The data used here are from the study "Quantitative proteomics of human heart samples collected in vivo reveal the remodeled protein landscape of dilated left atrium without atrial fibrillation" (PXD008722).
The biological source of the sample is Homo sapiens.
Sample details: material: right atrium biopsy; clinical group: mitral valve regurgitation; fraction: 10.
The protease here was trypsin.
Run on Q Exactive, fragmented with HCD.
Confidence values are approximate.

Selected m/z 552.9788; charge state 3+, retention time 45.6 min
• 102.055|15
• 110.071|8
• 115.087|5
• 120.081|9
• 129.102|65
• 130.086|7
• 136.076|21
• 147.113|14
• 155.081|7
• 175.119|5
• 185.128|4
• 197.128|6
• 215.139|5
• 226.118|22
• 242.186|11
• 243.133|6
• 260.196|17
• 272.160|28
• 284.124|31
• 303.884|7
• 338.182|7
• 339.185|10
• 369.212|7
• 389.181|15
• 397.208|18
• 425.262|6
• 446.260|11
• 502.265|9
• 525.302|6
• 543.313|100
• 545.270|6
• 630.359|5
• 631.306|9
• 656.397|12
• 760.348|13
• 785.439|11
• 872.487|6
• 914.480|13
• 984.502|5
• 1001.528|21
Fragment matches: 147.11 is y1, 260.20 is y2, 446.26 is y4, 543.31 is y5, 272.16 is y5 2+, 656.40 is y6, 785.44 is y7, 914.48 is y8, 242.19 is b2, 630.36 is b5, 872.49 is b7, 1001.53 is b8, 129.10 is y1-H2O, 130.09 is y1-NH3, 984.50 is b8-NH3, 155.08 is PG internal, 215.14 is LE-CO internal, 226.12 is PQ internal, 243.13 is LE internal, 284.12 is PGQ[Deamidated] internal, 389.18 is PQY internal, 397.21 is ELPG internal, 502.27 is PQYL internal, 631.31 is PQYLE internal, 760.35 is PQYLEE internal, 102.06 is E immonium, 136.08 is Y immonium
Best match: LKPQYLEELPGQ[Deamidated]LK - firm
Molecular formula: C77H125N17O23
Calculated monoisotopic mass: 1655.9134 Da
Error: +0.7 ppm
Explained intensity: 85%
Bond coverage: 9 of 13
Source protein: Glutathione S-transferase Mu 3 (GSTM3, P21266)
Position in protein: 127-140
Taxon: Homo sapiens
Neutral mass: 1655.915 Da
Residues whose order the peaks leave open: L1-K2, P3-Y5, G11-Q12